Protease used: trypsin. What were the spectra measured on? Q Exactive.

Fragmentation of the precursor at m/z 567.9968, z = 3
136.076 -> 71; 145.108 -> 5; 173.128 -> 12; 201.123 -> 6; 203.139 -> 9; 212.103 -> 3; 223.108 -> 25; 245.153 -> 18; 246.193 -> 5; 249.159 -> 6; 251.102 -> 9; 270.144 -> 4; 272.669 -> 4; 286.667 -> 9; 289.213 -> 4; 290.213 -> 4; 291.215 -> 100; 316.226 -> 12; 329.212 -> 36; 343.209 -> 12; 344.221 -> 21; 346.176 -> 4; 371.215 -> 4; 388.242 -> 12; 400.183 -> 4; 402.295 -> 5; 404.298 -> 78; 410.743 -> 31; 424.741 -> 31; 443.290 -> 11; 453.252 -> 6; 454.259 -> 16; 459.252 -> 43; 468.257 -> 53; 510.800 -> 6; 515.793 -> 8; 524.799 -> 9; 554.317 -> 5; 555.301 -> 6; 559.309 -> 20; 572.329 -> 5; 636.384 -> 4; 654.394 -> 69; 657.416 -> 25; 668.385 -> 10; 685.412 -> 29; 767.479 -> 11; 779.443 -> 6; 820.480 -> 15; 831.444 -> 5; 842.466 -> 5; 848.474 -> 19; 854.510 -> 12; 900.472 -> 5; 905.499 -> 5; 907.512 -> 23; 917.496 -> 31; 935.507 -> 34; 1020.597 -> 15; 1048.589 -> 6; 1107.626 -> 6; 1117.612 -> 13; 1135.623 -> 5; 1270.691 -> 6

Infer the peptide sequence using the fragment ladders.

Precursor at m/z 567.9968 and 3+, hence neutral mass 1700.969 Da.

y series, reading in from the C-terminus, initial value water plus a proton (19.018):
y1 291.215: +272.197 = K(+144.10)
y2 404.298: +113.083 = L/I
y4 654.394: +250.096 = possibly S + Y
y5 767.479: +113.085 = L/I
y6 854.510: +87.031 = S
Gap between the last y ion and the whole peptide (MH+): 847.47 = a gap, left open

b series, reading in from the N-terminus, initial value a proton (1.007):
b2 388.242: +387.235 = possibly R + S, after taking off the terminal +144.10
b4 572.329: +184.087 = possibly P + S
b5 685.412: +113.083 = L/I
b6 848.474: +163.062 = Y
b7 935.507: +87.033 = S
b8 1048.589: +113.082 = L/I
b9 1135.623: +87.034 = S
How far from the last b ion to MH+ minus water? 548.34 = a gap, left open

b 1135.623 plus y 404.298 differs from the neutral mass plus two protons by 163.06 = Y

Together the steps give [387.235 Da][184.087 Da]LYSLSYLK[iTRAQ4plex], with each open stretch written as its mass. Mass does not tell L from I, so L stands for either.

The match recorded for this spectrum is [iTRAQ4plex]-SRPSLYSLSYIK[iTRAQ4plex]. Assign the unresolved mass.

[iTRAQ4plex]-SR accounts for the 387.235 gap (calc. 387.235).
PS accounts for the 184.087 gap (calc. 184.085).
Calculated mass 1700.970 Da; observed 1700.969 Da.

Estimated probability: 99%
Peak assignments:
136.08  imm. Y
145.11  cleaved tag
173.13  int SL-CO
201.12  int SL
223.11  int YS-CO
251.10  int YS
286.67  b4(2+)
291.22  y1
343.21  b5(2+)
371.22  b2-NH3
388.24  b2
404.30  y2
424.74  b6(2+)
459.25  b7-H2O(2+)
468.26  b7(2+)
515.79  b8-H2O(2+)
524.80  b8(2+)
554.32  b4-H2O
555.30  b4-NH3
559.31  b9-H2O(2+)
572.33  b4
636.38  y4-H2O
654.39  y4
657.42  a5
668.39  b5-NH3
685.41  b5
767.48  y5
820.48  a6
831.44  b6-NH3
848.47  b6
854.51  y6
907.51  a7
917.50  b7-H2O
935.51  b7
1020.60  a8
1048.59  b8
1107.63  a9
1117.61  b9-H2O
1135.62  b9